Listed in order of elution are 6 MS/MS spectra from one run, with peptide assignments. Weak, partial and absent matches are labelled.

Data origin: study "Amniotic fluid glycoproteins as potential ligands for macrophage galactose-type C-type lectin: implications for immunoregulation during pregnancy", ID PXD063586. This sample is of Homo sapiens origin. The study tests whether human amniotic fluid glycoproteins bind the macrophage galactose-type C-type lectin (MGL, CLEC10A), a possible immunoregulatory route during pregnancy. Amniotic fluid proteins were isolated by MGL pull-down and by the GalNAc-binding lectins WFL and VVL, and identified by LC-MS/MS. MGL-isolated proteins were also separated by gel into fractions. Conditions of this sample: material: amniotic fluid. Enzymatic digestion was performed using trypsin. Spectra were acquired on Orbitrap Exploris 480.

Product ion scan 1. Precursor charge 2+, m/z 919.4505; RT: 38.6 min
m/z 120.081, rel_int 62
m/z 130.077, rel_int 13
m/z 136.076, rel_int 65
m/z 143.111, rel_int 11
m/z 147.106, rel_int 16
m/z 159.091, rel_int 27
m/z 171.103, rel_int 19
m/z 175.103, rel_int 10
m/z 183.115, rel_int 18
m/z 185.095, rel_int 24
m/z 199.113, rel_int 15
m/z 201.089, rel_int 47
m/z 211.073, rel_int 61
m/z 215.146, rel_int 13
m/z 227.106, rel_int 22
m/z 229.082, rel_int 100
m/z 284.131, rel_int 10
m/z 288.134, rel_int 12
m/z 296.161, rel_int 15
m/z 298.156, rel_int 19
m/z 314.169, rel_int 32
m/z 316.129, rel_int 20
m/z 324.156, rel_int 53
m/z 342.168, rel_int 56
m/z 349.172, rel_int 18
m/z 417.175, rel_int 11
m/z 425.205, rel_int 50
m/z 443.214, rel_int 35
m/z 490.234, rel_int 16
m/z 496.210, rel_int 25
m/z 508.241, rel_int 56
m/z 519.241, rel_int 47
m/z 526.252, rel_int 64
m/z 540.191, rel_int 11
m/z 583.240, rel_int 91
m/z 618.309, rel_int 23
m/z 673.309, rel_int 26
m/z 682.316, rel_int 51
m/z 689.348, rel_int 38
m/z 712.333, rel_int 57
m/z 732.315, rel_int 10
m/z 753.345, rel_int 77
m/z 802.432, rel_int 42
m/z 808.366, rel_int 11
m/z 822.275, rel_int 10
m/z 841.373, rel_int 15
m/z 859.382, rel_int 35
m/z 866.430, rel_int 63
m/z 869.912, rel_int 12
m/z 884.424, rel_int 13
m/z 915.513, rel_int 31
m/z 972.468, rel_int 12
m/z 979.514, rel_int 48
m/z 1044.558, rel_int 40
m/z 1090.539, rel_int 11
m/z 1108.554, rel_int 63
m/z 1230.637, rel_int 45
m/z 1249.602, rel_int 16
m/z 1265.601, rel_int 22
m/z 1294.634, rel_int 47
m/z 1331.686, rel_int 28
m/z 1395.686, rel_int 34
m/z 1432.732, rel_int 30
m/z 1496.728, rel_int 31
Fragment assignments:
m/z 229.082: b2
m/z 583.240: y5
m/z 753.345: y7
m/z 526.252: b5-18
m/z 866.430: y8
m/z 1108.554: y10
m/z 211.073: b2-18
m/z 712.333: b6-18
m/z 342.168: b3
m/z 324.156: b3-18
m/z 682.316: y6
m/z 425.205: b4-18
m/z 979.514: y9
m/z 519.241: y5-64
m/z 1294.634: y11
m/z 201.089: a2
m/z 1230.637: y11-64
m/z 802.432: y8-64
m/z 1044.558: y10-64
m/z 689.348: y12-18^2+
m/z 859.382: b7
m/z 443.214: b4
m/z 1395.686: y12
m/z 314.169: a3
m/z 1496.728: y13
m/z 915.513: y9-64
m/z 1432.732: y13-64
m/z 1331.686: y12-64
m/z 159.091: W immonium
m/z 496.210: y4
m/z 618.309: y6-64
m/z 316.129: int(WE)
m/z 349.172: y3
m/z 841.373: b7-18
m/z 972.468: b8
m/z 288.134: int(TW)
m/z 417.175: int(TWE)
m/z 1090.539: y10-18
Putative peptide: [+26.0157]-DSITTWEILAVSM[+15.9949]SDK
Confidence: 0.85
From protein: Complement C3 (C3, P01024) | Location: 797-812

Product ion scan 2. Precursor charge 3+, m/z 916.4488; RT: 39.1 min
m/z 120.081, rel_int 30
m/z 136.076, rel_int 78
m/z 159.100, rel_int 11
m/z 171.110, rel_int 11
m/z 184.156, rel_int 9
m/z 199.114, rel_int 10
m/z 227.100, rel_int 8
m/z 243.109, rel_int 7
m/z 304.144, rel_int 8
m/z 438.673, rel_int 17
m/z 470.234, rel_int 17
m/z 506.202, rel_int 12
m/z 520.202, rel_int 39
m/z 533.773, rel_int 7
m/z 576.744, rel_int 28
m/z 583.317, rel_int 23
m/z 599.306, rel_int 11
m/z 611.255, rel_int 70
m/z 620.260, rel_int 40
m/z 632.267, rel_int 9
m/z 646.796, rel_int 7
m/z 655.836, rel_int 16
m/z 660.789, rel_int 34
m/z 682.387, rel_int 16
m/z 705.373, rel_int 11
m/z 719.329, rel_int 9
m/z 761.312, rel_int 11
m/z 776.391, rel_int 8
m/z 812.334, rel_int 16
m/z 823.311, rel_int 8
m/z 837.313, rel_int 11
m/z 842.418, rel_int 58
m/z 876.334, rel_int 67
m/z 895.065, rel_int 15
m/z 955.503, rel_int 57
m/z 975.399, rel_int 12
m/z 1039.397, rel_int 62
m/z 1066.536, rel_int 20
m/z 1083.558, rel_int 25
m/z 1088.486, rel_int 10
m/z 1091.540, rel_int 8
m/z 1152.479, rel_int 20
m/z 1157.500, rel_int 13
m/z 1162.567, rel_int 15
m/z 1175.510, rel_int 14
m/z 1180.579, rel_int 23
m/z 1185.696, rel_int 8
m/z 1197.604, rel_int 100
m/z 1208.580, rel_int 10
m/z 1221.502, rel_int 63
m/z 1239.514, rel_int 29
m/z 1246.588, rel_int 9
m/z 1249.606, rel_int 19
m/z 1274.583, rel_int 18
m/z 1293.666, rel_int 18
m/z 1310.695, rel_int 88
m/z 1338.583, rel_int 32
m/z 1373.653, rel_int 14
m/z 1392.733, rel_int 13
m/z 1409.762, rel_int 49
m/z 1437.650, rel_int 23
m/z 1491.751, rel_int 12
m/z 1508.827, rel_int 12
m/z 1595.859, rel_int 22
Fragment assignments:
m/z 1197.604: y9
m/z 1310.695: y10
m/z 136.076: Y immonium
m/z 611.255: b10-18^2+
m/z 876.334: b7
m/z 1221.502: b10-18
m/z 1039.397: b8
m/z 842.418: y6
m/z 955.503: y7
m/z 1409.762: y11
m/z 620.260: b10^2+
m/z 520.202: b8^2+
m/z 660.789: b11-18^2+
m/z 1338.583: b11
m/z 1239.514: b10
m/z 576.744: b9^2+
m/z 1083.558: y8
m/z 1180.579: y9-17
m/z 583.317: y4
m/z 1437.650: b12
m/z 1595.859: y13
m/z 1066.536: y8-17
m/z 1152.479: b9
m/z 1293.666: y10-17
m/z 1274.583: b11-64
m/z 470.234: y3
m/z 438.673: b7^2+
m/z 682.387: y5
m/z 812.334: b7-64
m/z 1373.653: b12-64
m/z 1175.510: b10-64
m/z 1392.733: y11-17
m/z 975.399: b8-64
m/z 1508.827: y12
m/z 599.306: y9^2+
m/z 761.312: b6
m/z 1088.486: b9-64
m/z 632.267: b5
m/z 719.329: b12^2+
m/z 304.144: b2
m/z 243.109: int(NQ)
m/z 533.773: y8-17^2+
Putative peptide: RM[+15.9949]PC[+57.0215]AEDYLSVVLNQLC[+57.0215]VLH[+57.0215]EK
Confidence: 0.60
Competing matches: RM[+15.9949]PC[+57.0215]AEDYLSVVLNQLC[+57.0215]VLHE[+57.0215]K (0.15)

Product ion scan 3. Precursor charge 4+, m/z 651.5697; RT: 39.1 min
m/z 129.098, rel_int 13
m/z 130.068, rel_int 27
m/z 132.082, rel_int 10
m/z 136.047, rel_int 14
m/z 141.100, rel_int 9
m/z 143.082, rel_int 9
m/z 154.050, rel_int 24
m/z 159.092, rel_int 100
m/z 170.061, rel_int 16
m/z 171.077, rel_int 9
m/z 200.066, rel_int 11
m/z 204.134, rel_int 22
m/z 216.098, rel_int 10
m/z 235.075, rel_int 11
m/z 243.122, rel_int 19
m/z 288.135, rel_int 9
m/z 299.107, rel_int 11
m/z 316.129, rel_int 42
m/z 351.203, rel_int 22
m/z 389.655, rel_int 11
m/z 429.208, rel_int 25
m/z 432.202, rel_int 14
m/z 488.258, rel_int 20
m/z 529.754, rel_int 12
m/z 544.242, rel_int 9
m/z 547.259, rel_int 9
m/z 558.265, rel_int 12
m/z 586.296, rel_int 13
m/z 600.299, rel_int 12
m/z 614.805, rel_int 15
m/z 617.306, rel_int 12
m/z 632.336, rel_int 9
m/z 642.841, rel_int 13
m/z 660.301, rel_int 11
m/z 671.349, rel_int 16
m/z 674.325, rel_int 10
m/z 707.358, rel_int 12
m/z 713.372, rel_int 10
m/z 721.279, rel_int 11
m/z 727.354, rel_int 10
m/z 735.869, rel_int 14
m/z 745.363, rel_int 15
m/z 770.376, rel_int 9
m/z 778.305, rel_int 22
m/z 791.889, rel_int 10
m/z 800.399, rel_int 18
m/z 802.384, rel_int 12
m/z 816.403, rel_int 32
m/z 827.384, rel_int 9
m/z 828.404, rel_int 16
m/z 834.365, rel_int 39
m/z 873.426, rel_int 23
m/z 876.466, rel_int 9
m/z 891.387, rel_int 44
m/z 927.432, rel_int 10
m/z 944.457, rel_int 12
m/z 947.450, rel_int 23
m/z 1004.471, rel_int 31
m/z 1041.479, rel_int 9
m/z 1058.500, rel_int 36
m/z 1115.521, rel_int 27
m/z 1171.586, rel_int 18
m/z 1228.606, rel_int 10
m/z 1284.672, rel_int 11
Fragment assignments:
m/z 159.092: W immonium
m/z 891.387: b8
m/z 316.129: int(WE)
m/z 1058.500: y9
m/z 816.403: y7
m/z 1004.471: b9
m/z 429.208: int(GGK[+57.0215]E)
m/z 204.134: y2
m/z 351.203: y3
m/z 778.305: b7
m/z 488.258: y4
m/z 1171.586: y10
m/z 800.399: y13^2+
m/z 745.363: y6
m/z 642.841: y11^2+
m/z 586.296: y10^2+
m/z 944.457: y8
m/z 617.306: y5
m/z 529.754: y9^2+
m/z 707.358: y12^2+
m/z 235.075: b2
m/z 1284.672: y11
m/z 389.655: b7^2+
m/z 660.301: b11^2+
m/z 727.354: y6-18
m/z 927.432: y8-17
m/z 791.889: y13-17^2+
m/z 288.135: int(WE-28)
m/z 171.077: b2-64
m/z 1041.479: y9-17
m/z 827.384: b8-64
Putative peptide: SM[+15.9949]GGK[+57.0215]EDLIWELLNQAQEHFGK
Confidence: 0.45
Competing matches: SM[+15.9949]GGKE[+57.0215]DLIWELLNQAQEHFGK (0.15); SM[+15.9949]GGKED[+57.0215]LIWELLNQAQEHFGK (0.10)

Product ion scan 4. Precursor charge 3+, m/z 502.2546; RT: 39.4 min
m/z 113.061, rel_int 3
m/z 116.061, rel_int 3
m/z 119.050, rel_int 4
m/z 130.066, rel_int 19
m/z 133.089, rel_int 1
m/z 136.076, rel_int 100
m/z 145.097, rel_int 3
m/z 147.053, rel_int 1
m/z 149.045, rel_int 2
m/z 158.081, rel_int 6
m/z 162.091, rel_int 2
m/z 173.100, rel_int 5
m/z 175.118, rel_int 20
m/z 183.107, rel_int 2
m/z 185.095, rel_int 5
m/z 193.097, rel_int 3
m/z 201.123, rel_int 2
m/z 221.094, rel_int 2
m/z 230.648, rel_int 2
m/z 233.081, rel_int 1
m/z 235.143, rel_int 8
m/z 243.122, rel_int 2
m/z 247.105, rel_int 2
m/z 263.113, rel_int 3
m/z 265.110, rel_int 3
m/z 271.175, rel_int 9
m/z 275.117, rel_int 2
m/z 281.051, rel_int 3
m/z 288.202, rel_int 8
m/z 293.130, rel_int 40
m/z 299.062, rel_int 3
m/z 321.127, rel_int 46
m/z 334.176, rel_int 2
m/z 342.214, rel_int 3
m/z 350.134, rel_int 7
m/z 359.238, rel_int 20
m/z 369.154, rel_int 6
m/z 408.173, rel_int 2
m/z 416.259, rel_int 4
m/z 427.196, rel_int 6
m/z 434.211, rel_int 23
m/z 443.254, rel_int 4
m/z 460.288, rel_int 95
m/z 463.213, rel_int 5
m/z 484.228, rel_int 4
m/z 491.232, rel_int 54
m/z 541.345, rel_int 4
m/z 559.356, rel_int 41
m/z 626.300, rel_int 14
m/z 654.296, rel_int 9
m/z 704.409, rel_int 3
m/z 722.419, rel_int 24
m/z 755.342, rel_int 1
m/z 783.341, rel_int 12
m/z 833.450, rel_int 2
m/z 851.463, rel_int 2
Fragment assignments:
m/z 136.076: Y immonium
m/z 460.288: y4
m/z 491.232: b4
m/z 321.127: b2
m/z 559.356: y5
m/z 293.130: a2
m/z 722.419: y6
m/z 434.211: b3
m/z 175.118: y1
m/z 359.238: y3
m/z 626.300: a5
m/z 783.341: b6
m/z 271.175: y2-17
m/z 654.296: b5
m/z 288.202: y2
m/z 350.134: int(GYE)
m/z 541.345: y5-18
m/z 342.214: y3-17
m/z 704.409: y6-18
m/z 193.097: int(GY-28)
m/z 851.463: y7
m/z 833.450: y7-18
m/z 201.123: int(VT)
m/z 334.176: int(YLG)
m/z 230.648: y4^2+
m/z 221.094: int(GY)
m/z 755.342: a6
Putative peptide: [+26.0157]-MYLGYEYVTAIR
Confidence: 0.90
From protein: Serotransferrin (TF, P02787) | Location: 332-343

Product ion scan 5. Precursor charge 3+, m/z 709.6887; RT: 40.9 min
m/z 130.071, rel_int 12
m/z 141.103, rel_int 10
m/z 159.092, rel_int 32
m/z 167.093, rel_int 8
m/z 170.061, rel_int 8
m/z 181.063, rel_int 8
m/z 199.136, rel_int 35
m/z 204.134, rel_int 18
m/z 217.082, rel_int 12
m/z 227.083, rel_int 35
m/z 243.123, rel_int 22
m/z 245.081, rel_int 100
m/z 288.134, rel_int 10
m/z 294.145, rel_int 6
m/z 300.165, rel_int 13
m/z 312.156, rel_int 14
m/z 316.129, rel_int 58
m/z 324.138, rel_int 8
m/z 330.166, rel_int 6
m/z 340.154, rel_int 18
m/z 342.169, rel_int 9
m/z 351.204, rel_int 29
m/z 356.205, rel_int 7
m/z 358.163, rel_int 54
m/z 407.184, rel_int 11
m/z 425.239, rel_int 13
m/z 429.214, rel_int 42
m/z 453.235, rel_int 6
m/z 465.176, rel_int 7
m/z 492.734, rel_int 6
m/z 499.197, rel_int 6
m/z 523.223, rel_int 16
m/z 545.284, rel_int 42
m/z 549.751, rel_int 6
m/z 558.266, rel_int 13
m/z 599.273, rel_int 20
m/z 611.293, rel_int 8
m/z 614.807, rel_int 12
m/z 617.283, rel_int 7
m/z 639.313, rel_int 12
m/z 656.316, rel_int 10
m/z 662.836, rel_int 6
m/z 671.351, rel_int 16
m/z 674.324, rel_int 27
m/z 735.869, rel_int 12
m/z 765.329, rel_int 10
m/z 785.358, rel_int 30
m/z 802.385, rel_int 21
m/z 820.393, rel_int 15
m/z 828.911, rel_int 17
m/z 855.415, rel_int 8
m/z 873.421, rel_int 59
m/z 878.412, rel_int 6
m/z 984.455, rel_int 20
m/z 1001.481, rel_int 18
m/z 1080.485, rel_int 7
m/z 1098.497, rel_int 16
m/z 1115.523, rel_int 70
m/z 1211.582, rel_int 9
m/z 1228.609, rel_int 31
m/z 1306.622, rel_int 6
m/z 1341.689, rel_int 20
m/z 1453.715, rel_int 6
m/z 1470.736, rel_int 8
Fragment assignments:
m/z 1115.523: y9
m/z 873.421: y7
m/z 316.129: int(WE)
m/z 358.163: b3
m/z 545.284: y4
m/z 429.214: int(IWE)
m/z 159.092: W immonium
m/z 1228.609: y10
m/z 785.358: y6-17
m/z 351.204: y3
m/z 674.324: y5
m/z 802.385: y6
m/z 1341.689: y11
m/z 984.455: y8-17
m/z 1001.481: y8
m/z 340.154: b3-18
m/z 204.134: y2
m/z 828.911: y13^2+
m/z 523.223: int(AQEH[+57.0215])
m/z 671.351: y11^2+
m/z 1098.497: y9-17
m/z 820.393: y13-17^2+
m/z 558.266: y9^2+
m/z 217.082: a2
m/z 614.807: y10^2+
m/z 639.313: b5-18
m/z 735.869: y12^2+
m/z 656.316: y5-18
m/z 288.134: int(WE-28)
m/z 1211.582: y10-17
m/z 1470.736: y12
m/z 855.415: y7-18
m/z 492.734: y8-17^2+
m/z 453.235: b4-18
m/z 549.751: y9-17^2+
m/z 662.836: y11-17^2+
m/z 330.166: a3
Putative peptide: EDLIWELLNQAQEH[+57.0215]FGK
Confidence: 0.75

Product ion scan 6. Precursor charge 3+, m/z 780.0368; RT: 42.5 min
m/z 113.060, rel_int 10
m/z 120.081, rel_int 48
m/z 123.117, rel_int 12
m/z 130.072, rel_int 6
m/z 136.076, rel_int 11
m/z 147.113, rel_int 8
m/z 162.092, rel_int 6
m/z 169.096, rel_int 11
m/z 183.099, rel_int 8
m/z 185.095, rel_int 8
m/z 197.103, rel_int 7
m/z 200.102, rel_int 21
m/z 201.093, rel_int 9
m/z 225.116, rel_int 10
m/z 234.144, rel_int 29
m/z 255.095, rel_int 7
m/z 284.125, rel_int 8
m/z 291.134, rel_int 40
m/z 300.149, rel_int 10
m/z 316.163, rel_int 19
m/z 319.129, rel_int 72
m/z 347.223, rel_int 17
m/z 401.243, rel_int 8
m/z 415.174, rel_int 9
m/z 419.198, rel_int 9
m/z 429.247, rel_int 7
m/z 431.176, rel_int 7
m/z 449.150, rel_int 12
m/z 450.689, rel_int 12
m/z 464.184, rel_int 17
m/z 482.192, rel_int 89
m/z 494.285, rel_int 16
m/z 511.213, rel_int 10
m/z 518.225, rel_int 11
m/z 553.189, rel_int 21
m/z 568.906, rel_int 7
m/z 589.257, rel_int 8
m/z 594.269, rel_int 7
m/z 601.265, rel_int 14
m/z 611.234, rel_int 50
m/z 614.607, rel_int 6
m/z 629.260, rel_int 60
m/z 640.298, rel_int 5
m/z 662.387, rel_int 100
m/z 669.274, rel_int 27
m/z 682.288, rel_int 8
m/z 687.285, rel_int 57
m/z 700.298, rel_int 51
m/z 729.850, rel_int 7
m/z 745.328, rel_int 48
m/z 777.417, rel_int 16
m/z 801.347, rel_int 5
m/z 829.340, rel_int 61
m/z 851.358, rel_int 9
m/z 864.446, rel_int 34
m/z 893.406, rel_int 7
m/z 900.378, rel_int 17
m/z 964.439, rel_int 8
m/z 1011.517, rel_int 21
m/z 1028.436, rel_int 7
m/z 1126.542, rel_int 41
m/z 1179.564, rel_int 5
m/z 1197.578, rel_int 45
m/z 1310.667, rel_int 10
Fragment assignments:
m/z 662.387: y6
m/z 482.192: b3
m/z 319.129: b2
m/z 829.340: b6
m/z 629.260: b4
m/z 700.298: b5
m/z 120.081: F immonium
m/z 1197.578: y11
m/z 1126.542: y10
m/z 291.134: a2
m/z 864.446: y8
m/z 234.144: y2
m/z 200.102: int(AQ)
m/z 1011.517: y9
m/z 316.163: int(PAF)
m/z 900.378: b7
m/z 464.184: b3-18
m/z 777.417: y7
m/z 601.265: a4
m/z 136.076: Y immonium
m/z 169.096: int(PA)
m/z 1310.667: y12
m/z 147.113: y1
m/z 682.288: b5-18
m/z 284.125: int(DPA)
m/z 1028.436: b8
m/z 429.247: int(PAFI)
m/z 1179.564: y11-18
m/z 801.347: a6
Putative peptide: [+26.0157]-EYYFAEAQIADFSDPAFISK
Confidence: 0.90
From protein: Heparin cofactor 2 (SERPIND1, P05546) | Location: 242-261